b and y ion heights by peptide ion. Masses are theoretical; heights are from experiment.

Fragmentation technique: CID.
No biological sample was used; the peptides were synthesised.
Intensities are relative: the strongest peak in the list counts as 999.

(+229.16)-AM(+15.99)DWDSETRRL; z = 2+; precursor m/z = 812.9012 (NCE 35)
288.203 = 18 (y_2)
301.207 = 18 (b_1)
531.770 = 18 (y_8^2)
545.352 = 140 (y_4)
563.270 = 526 (b_3)
662.801 = 18 (y_10^2)
669.303 = 35 (b_9^2)
674.394 = 18 (y_5)
747.354 = 999 (b_10^2)
749.349 = 105 (b_4)
761.426 = 876 (y_6)
864.376 = 631 (b_5)
876.453 = 18 (y_7)
1062.533 = 561 (y_8)
1080.451 = 105 (b_7)
1337.599 = 18 (b_9)

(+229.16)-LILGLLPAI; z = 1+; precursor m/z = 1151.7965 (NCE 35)
343.254 = 10 (b_1)
456.338 = 30 (b_2)
569.422 = 60 (b_3)
626.444 = 100 (b_4)
739.528 = 390 (b_5)
852.612 = 999 (b_6)
949.665 = 10 (b_7)
1020.702 = 130 (b_8)

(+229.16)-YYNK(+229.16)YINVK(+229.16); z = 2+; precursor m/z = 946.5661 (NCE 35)
376.276 = 999 (y_1)
393.234 = 250 (b_1)
475.344 = 370 (y_2)
514.302 = 40 (b_4^2)
556.297 = 210 (b_2)
589.387 = 759 (y_3)
595.834 = 120 (b_5^2)
611.900 = 130 (y_6^2)
652.376 = 140 (b_6^2)
668.921 = 300 (y_7^2)
670.340 = 100 (b_3)
702.471 = 609 (y_4)
709.398 = 639 (b_7^2)
750.453 = 799 (y_8^2)
758.932 = 470 (b_8^2)
865.534 = 669 (y_5)
1027.598 = 589 (b_4)
1190.661 = 739 (b_5)
1222.792 = 160 (y_6)
1303.745 = 789 (b_6)
1336.835 = 330 (y_7)
1417.788 = 669 (b_7)
1499.899 = 390 (y_8)
1516.856 = 919 (b_8)